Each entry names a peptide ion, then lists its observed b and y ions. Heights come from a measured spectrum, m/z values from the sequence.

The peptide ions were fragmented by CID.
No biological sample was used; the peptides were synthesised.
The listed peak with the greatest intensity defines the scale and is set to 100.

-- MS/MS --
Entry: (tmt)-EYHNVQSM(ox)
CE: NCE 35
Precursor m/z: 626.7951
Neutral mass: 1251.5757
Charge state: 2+
质荷比        相对强度       归属
--------------------------------
872.446    100        b(5)
500.756    72         b(6)^2+
544.272    67         b(7)^2+
1000.505   50         b(6)
387.193    39         b(4)^2+
436.727    36         b(5)^2+
659.335    31         b(3)
773.378    31         b(4)
253.085    25         y(2)
731.314    22         y(6)
381.144    19         y(3)
480.212    17         y(4)
522.276    17         b(2)
1087.537   14         b(7)
359.213    6          b(1)
894.377    6          y(7)
366.161    3          y(6)^2+
447.692    3          y(7)^2+

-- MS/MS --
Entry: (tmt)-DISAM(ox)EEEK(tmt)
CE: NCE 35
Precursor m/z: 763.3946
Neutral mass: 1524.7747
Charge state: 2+
质荷比        相对强度       归属
--------------------------------
345.197    100        b(1)
376.276    50         y(1)
458.281    50         b(2)
505.318    50         y(2)
616.350    50         b(4)
634.361    50         y(3)
1021.471   50         b(7)
1068.508   50         y(7)
1150.514   50         b(8)
1181.592   50         y(8)

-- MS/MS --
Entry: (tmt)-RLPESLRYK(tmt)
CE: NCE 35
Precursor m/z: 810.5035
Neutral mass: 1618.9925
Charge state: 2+
质荷比        相对强度       归属
--------------------------------
895.556    100        y(5)
725.451    98         b(4)
1121.652   88         y(7)
1234.736   82         y(8)
386.271    51         b(1)
539.339    33         y(2)
541.338    31         b(7)^2+
376.276    18         y(1)
499.355    18         b(2)
695.440    14         y(3)
1081.668   12         b(7)
622.869    8          b(8)^2+
1244.731   8          b(8)
925.567    6          b(6)
561.329    4          y(7)^2+
596.408    4          b(3)
617.871    4          y(8)^2+
1024.599   4          y(6)
512.803    2          y(6)^2+